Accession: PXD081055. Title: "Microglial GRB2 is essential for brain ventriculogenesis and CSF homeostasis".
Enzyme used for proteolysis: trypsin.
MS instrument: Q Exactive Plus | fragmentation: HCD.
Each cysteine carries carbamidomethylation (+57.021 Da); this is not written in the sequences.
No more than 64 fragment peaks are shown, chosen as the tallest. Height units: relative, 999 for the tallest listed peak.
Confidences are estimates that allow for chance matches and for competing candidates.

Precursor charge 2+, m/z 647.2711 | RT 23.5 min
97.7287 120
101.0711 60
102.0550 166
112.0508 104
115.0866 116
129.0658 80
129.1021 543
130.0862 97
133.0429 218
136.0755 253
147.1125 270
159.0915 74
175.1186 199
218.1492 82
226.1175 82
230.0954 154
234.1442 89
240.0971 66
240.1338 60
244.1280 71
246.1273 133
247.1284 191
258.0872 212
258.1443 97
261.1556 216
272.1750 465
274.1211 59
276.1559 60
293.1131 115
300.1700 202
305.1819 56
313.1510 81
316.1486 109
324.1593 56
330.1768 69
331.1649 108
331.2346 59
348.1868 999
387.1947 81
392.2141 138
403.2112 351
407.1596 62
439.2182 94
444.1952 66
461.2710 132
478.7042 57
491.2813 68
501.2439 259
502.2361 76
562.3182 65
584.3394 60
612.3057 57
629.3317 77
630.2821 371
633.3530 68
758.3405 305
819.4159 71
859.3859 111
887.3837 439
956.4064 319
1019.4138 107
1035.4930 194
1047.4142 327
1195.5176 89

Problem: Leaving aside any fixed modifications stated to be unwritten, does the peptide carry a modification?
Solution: No.

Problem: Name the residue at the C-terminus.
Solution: That is aspartate (D).

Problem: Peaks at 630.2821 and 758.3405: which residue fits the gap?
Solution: The two peaks differ by 128.0584; this matches glutamine (Q), residue mass 128.0586.

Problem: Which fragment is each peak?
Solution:
- y2 +LD, 247.1284
- y3 +C, 407.1596
- b5, 501.2439
- b6 +E, 630.2821
- b7 +Q, 758.3405
- b8 +E, 887.3837
- b8++, 444.1952
- b9 +C, 1047.4142
- a8, 859.3859
- a9, 1019.4138
- Q immonium, 101.0711
- E immonium, 102.0550
- C(cam) immonium, 133.0429

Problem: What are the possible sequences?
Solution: RASGEEQECLD 99%
Further peaks fit a co-eluting peptide: PCSEDAAAVSASK [z=2] - y1 147.1125, y2 234.1442, y3 305.1819, y4 392.2141, y5 491.2813, y6 562.3182, y7 633.3530, y9 819.4159, y11 1035.4930, y12 1195.5176